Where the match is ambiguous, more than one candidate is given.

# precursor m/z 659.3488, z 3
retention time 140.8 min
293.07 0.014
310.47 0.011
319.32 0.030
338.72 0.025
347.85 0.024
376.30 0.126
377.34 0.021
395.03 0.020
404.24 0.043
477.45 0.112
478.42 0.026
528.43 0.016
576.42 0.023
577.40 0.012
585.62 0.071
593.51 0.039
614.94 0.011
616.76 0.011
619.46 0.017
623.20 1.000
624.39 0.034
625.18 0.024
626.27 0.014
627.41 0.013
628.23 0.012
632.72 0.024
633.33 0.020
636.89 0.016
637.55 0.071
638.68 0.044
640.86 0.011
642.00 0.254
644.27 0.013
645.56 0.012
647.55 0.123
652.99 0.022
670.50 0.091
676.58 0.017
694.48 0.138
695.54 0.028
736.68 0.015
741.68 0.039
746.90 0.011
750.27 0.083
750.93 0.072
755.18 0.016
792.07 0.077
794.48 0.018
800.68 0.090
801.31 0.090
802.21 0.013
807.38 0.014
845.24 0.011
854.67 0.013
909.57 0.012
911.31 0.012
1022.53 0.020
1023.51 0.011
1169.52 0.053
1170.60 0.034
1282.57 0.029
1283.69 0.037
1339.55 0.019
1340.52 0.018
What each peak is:
- 376.30: y1
- 477.45: y2
- 637.55: y3
- 319.32: y3²⁺
- 694.48: y4
- 347.85: y4²⁺
- 404.24: y5²⁺
- 1022.53: b9
- 1169.52: b10
- 585.62: b10²⁺
- 1282.57: b11
- 642.00: b11²⁺
- 670.50: b12²⁺
- 750.27: b13²⁺
- 801.31: b14²⁺
- 576.42: b10-H2O²⁺
- 792.07: b14-H2O²⁺
- 377.34: y1+i
- 478.42: y2+i
- 695.54: y4+i
- 1023.51: b9+i
- 1170.60: b10+i
Sequence: DLHLSLDDLFLGC[+57.0215]TK[+229.1629]
How sure: 99%
Also possible: nothing close
Modified residues: carbamidomethylation on C13 and a TMT 6/10/11-plex tag on K15; Molecular formula: C85[13C]4H143N20[15N]O27S; Calculated monoisotopic mass: 1975.0288 Da; Precursor error: -2.1 ppm; Explained intensity: 42%; Cleavages seen: 6 of 14; Protein: DnaJ homolog subfamily B member 13 (DNAJB13, A0A671X4B6); Organism: Sparus aurata; Order taken from the database: D1-L9

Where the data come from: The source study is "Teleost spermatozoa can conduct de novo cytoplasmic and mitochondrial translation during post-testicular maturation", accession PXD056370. Sample species: Sparus aurata. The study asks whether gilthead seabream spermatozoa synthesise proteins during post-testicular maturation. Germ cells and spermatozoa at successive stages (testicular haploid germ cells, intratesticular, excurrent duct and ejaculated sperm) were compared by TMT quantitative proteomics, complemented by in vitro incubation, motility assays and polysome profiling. The peptides come from proteins digested with trypsin. Ion dissociation was performed by CID. Expect fragment mass errors of up to 0.5 m/z.